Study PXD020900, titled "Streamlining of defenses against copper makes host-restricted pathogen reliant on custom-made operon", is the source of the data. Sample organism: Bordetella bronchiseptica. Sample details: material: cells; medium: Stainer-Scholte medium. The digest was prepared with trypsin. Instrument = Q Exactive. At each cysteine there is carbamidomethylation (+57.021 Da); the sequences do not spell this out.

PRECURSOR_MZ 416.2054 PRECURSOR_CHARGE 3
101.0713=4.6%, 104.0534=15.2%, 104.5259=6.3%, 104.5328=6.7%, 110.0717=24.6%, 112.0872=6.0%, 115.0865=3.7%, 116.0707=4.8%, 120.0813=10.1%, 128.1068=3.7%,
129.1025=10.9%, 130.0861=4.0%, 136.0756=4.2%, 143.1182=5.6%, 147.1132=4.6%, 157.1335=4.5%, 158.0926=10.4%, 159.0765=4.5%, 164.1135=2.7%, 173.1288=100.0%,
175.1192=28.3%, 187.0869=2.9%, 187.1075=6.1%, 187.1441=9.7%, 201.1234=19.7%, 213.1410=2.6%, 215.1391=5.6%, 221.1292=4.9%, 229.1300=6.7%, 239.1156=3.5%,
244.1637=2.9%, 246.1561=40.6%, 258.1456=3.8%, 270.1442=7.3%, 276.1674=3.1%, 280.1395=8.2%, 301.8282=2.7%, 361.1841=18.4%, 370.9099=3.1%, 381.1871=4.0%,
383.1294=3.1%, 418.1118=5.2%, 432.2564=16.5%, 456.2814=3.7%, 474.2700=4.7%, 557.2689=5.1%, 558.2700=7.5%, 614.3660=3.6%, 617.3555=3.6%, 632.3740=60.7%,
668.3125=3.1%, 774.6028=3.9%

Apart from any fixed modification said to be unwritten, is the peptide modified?
No modification to report.

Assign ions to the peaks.
| m/z | ion |
|---|---|
| 175.1192 | y1 +R |
| 246.1561 | y2 +A |
| 361.1841 | y3 +D |
| 474.2700 | y4 +L |
| 280.1395 | b3 +AAH |
| 381.1871 | b4 +T |
| 158.0926 | y1-NH3 |
| 229.1300 | y2-NH3 |
| 115.0865 | a2 |
| 104.0534 | immonium M |
| 110.0717 | immonium H |
| 112.0872 | immonium R-NH3 |
| 120.0813 | immonium F |

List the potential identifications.
1. AAHTFNMLDAR, probability 0.99